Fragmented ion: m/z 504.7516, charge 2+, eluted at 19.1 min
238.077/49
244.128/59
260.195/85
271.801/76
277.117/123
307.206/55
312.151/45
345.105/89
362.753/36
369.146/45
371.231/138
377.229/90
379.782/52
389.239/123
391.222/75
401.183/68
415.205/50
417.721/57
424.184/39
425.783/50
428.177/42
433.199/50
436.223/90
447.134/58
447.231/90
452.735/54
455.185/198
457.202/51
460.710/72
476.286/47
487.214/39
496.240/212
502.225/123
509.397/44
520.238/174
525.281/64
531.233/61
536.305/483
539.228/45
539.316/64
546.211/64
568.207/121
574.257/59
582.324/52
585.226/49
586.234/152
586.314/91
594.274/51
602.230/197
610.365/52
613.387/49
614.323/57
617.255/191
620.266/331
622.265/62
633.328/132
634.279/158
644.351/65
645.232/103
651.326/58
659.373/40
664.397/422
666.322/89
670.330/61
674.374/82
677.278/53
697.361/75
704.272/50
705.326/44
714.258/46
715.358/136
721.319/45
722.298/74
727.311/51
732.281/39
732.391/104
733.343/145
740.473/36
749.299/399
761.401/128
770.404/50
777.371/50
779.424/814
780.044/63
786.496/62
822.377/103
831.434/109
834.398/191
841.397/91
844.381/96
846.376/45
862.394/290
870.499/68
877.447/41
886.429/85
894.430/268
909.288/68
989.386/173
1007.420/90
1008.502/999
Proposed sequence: DNDKFELK (near certain)
Elemental formula: C44H69N11O16
Calculated mass: 1007.4924 Da
Mass error: -3.7 ppm
Intensity explained: 38%
Backbone bonds with an ion: 7 of 7
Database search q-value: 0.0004
Measured neutral mass: 1007.489 Da
Stretches of unproven order: none
Fragment ions:
y2 260.195
y3 389.239
y4 536.305
y5 664.397
y6 779.424
y7++ 447.231
b3 345.105
b5 620.266
b6 749.299
b7 862.394
y3-H2O 371.231
y6-H2O 761.401
b4-H2O 455.185
b6-NH3 732.281
b7-H2O 844.381
a7 834.398
prec-NH3++ 496.240
int(DKFE) 520.238

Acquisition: Proteins were subjected to digestion with trypsin. Source instrument: timsTOF Pro.